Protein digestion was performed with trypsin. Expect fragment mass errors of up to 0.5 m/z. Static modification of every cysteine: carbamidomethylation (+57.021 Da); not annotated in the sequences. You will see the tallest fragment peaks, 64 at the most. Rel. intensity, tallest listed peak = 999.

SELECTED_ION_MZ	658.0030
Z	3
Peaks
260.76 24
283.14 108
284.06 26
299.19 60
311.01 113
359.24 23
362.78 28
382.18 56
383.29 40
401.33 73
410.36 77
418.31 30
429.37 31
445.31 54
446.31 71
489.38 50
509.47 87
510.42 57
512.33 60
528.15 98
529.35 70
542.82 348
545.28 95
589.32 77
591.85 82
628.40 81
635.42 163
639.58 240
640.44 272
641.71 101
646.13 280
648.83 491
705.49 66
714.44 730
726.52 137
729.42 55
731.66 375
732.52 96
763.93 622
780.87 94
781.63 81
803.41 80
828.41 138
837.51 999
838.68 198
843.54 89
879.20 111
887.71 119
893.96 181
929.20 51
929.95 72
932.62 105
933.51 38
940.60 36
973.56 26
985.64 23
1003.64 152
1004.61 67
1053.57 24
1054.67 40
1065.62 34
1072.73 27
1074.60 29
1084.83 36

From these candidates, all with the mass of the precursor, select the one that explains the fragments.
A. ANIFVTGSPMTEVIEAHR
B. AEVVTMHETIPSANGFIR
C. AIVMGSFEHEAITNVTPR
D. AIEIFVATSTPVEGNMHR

A.

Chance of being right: 0.99
Marked peaks: 299.19 [b3], 446.31 [b4], 512.33 [y4], 542.82 [y9 2+], 545.28 [b5], 591.85 [y10 2+], 628.40 [b6-H2O or y17-H2O 3+], 635.42 [y11 2+], 714.44 [y13 2+], 763.93 [y14 2+], 828.41 [y15-H2O 2+], 837.51 [y15 2+], 893.96 [y16 2+]